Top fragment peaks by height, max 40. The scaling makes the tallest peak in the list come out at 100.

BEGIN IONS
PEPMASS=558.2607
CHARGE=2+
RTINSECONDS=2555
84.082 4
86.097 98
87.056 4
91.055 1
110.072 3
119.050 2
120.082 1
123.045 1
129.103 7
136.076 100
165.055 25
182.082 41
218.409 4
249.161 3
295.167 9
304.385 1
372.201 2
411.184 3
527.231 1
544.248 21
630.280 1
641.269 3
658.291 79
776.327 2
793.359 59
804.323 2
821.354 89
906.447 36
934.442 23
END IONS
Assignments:
y1	182.08
y2	295.17
b3	372.20
b5	544.25
b6	658.29
b7	821.35
b7^2	411.18
b8	934.44
b5-NH3	527.23
b6-NH3	641.27
b7-NH3	804.32
a7	793.36
a8	906.45
immonium L/I	86.10
immonium N	87.06
immonium Y	136.08
Possible sequences:
#1 RTNGDNYLY	0.99
Mods: none | Monoisotopic mass: 1114.5043 Da | From protein: Cation-independent mannose-6-phosphate receptor (IGF2R, P11717) | Species: Homo sapiens | Observed mass: 1114.507 Da

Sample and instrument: Sample from Homo sapiens. Sample details: extract: MHC class I immunoprecipitated peptides. Protease treatment was omitted before the peptides were measured. Tandem mass spectra were obtained on orbitrap.